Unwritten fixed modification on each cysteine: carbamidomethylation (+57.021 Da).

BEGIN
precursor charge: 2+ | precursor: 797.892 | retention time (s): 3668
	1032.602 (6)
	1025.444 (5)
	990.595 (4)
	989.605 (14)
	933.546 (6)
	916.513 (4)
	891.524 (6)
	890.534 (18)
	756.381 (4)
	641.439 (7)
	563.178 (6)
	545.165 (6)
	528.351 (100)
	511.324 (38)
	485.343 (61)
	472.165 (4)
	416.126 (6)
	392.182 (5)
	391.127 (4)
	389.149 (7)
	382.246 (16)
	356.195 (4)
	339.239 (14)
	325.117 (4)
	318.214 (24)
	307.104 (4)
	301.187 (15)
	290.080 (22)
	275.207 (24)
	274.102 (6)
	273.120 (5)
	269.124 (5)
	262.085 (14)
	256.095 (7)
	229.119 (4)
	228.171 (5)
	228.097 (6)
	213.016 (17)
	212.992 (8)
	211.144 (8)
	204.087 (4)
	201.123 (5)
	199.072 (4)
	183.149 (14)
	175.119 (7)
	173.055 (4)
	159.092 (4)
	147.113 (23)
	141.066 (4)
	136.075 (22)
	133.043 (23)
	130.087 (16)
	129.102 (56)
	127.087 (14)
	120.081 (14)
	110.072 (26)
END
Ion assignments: y1 +K at 147.113, y2 +K(carb) at 318.214, y4 +PI at 528.351, y5 +I at 641.439, y7 +EY at 933.546, y8 +V at 1032.602, b2 +DG at 173.055, b3 +T at 274.102, b5 +CE at 563.178, y1-H2O at 129.102, y1-NH3 at 130.087, y2-NH3 at 301.187, y4-NH3 at 511.324, y7-NH3 at 916.513, b3-H2O at 256.095, b4-H2O at 416.126, b5-H2O at 545.165, internal PIK(carb) at 382.246, internal CEV at 389.149, internal TCE at 391.127, internal VEY at 392.182, immonium C(cam) at 133.043, immonium Y at 136.075
Best candidate: DGTCEVEYIPIK(carb)K
Posterior probability: 0.85
Other possibilities: none close
PTMs: carbamylation on K12 | Molecular formula: C69H111N17O24S | Monoisotopic mass: 1593.7709 Da | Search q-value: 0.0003 | Protein: Uncharacterized protein (DPMN_118122, A0A9D4JN80) | Residues the ladder does not order: D1-G2, C4-E5, E7-Y8, P10-I11

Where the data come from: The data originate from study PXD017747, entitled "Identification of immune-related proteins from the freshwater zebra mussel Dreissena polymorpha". The sample derives from Dreissena polymorpha. Protein cleavage by trypsin. The data come from Q Exactive HF.